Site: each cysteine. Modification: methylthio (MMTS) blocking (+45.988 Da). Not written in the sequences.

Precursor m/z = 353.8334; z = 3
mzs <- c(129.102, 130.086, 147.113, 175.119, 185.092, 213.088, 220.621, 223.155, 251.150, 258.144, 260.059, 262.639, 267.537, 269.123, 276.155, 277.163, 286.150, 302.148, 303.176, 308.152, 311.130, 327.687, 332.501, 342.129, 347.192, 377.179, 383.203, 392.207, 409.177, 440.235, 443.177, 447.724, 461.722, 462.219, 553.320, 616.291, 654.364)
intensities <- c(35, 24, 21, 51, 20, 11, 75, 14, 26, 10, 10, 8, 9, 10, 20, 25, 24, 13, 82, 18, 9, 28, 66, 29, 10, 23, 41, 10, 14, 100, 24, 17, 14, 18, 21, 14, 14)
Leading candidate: M[Oxidation]EETLHQR [confident, 99%]
Mods: oxidation on M1 | Elemental formula: C42H70N14O16S | Error: -2.9 ppm | Matched intensity: 69% | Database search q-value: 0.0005 | Observed mass: 1058.478 Da | Stretches of unproven order: M1-E2
Peak annotations: y1 175.119, y2 303.176, y3 440.235, y3^2+ 220.621, y4 553.320, y4^2+ 277.163, y5 654.364, y5^2+ 327.687, y6^2+ 392.207, y2-NH3 286.150, y6-H2O^2+ 383.203, y7-H2O^2+ 447.724, b2-CH4SO 213.088, b3-CH4SO 342.129, b4-CH4SO 443.177, precursor-CH4SO^3+ 332.501, int LH-CO 223.155, int LH 251.150

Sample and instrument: Source organism: Marchantia polymorpha. The digesting enzyme was trypsin. Instrument = Orbitrap Exploris 480; fragmentation = HCD.